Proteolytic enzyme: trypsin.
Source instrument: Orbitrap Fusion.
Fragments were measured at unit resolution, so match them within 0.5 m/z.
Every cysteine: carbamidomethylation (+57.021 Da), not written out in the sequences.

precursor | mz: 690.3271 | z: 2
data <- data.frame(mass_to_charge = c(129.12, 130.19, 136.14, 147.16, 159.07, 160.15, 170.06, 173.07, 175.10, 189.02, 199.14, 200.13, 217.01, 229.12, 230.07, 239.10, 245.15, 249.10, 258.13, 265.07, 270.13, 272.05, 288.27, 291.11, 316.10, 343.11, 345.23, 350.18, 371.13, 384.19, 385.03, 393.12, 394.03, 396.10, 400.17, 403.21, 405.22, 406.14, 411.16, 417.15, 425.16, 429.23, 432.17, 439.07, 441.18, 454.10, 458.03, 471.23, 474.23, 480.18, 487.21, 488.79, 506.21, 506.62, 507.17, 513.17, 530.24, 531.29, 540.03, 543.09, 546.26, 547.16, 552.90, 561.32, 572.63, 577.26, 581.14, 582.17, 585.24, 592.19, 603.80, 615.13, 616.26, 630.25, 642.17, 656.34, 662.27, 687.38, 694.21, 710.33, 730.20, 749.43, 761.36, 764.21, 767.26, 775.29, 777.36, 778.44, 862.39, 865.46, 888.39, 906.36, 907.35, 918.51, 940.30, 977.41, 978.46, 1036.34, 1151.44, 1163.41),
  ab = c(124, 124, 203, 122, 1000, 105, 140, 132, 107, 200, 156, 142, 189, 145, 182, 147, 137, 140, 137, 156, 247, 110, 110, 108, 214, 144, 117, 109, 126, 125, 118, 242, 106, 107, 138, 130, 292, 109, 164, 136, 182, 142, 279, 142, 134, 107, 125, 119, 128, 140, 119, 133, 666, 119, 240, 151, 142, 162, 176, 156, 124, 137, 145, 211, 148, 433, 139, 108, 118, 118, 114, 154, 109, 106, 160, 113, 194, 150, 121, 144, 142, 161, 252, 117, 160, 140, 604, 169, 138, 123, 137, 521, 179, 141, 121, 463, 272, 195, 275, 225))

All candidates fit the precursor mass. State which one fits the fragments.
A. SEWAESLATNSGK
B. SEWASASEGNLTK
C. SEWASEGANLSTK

A, namely SEWAESLATNSGK. Matched fragment ions of the b and y series: 16 for A, 11 for B and 12 for C.

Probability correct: 0.99
Ions assigned: 147.16 (y1 +K) | 291.11 (y3 +SG) | 405.22 (y4 +N) | 506.21 (y5 +T) | 577.26 (y6 +A) | 777.36 (y8 +SL) | 906.36 (y9 +E) | 977.41 (y10 +A) | 217.01 (b2 +SE) | 403.21 (b3 +W) | 474.23 (b4 +A) | 888.39 (y9-H2O) | 585.24 (b5-H2O) | 189.02 (a2) | 159.07 (Imm-W) | 406.14 (y4 isotope) | 778.44 (y8 isotope) | 907.35 (y9 isotope) | 978.46 (y10 isotope)